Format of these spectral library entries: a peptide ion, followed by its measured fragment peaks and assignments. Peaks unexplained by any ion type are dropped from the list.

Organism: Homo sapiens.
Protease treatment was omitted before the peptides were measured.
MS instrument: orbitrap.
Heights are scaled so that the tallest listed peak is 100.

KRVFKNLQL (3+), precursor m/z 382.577
132.10=100 y1; 756.45=99 b6-NH3; 120.08=66 Imm-F; 858.57=56 a7
642.41=46 b5-NH3; 243.13=35 y2-NH3; 531.34=35 b4; 268.18=31 b2-NH3
514.31=31 b4-NH3; 387.24=30 b6++; 886.56=25 b7; 378.24=21 b6-H2O++
773.48=18 b6
Confidence: 99%

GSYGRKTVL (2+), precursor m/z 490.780
136.08=100 Imm-Y; 750.39=63 b7; 673.44=62 y6; 836.50=52 y7
732.38=51 b7-H2O; 649.34=42 b6; 117.07=24 a2; 145.06=18 b2
132.10=18 y1; 722.39=18 a7; 923.53=17 y8; 418.75=10 y7++
231.17=10 y2; 505.29=7 internal YGRK; 521.25=7 b5; 316.17=6 b6-H2O++
290.11=6 b3-H2O
Confidence: 99%

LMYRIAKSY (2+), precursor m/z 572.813
136.08=100 Imm-Y; 876.51=79 b7; 182.08=64 y1; 900.49=52 y7
963.55=47 b8; 1031.54=46 y8; 217.14=43 a2; 564.30=37 b4
269.11=25 y2; 748.42=22 b6; 720.42=16 a6; 737.43=14 y6
677.38=12 b5; 547.27=10 b4-NH3
Confidence: 99%

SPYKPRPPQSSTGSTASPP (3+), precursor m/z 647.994
213.12=100 y2; 136.08=22 Imm-Y; 185.09=19 b2; 157.10=18 a2
116.07=15 y1; 1383.71=15 b13; 1452.72=14 b14-H2O; 1470.74=13 b14
348.16=7 b3; 1571.78=7 b15; 1729.85=5 b17; 1624.81=5 b16-H2O
254.16=5 internal PR; 1365.69=5 b13-H2O; 330.14=5 b3-H2O; 1326.67=4 b12
1642.82=4 b16; 729.40=4 b6; 1225.63=4 b11; 1711.84=4 b17-H2O
292.17=4 internal YK
Confidence: 99%

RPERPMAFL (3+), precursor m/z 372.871
810.44=100 a7; 120.08=49 Imm-F; 739.40=25 a6; 838.43=21 b7
767.40=21 b6; 132.10=19 y1; 522.28=9 b4-NH3; 619.33=6 b5-NH3
821.41=5 b7-NH3; 750.37=4 b6-NH3; 270.16=3 b4++
Confidence: 99%

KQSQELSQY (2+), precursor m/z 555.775
136.08=100 Imm-Y; 182.08=79 y1; 601.29=70 b5; 216.10=50 internal QS
293.11=42 y2-NH3; 345.14=27 internal SQE; 714.38=21 b6; 380.15=21 y3-NH3
472.25=15 b4; 455.23=14 b4-NH3; 686.39=14 a6; 240.14=14 b2-NH3
458.23=11 internal SQEL; 239.15=11 b2-H2O; 257.16=9 b2; 198.09=9 internal QS-H2O
583.29=8 b5-H2O; 310.14=8 y2
Confidence: 99%